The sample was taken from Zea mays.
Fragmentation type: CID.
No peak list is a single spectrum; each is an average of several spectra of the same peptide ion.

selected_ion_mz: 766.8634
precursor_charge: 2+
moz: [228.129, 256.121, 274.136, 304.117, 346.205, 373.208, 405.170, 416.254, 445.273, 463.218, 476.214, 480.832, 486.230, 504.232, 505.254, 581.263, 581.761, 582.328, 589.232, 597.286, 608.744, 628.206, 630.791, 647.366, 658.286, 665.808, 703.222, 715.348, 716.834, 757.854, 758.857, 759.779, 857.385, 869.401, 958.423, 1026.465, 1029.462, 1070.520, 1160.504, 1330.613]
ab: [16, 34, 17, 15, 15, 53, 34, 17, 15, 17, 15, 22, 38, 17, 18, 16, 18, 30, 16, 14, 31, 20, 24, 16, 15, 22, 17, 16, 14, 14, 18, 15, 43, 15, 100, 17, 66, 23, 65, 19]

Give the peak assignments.
int(GAV) = 228.129; b3-H2O = 256.121; b3 = 274.136; b4 = 373.208; y5 = 445.273; b5-H2O = 486.230; b5 = 504.232; y6 = 582.328; b12 2+ = 608.744; b13 2+ = 658.286; y13 2+ = 665.808; parent-H2O 2+ = 757.854; y8 = 857.385; y9 = 958.423; y10 = 1029.462; y11 = 1160.504; y13 = 1330.613

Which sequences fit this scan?
TTAVMATC[Carbamidomethyl]DHGAVAK
Certainty: firm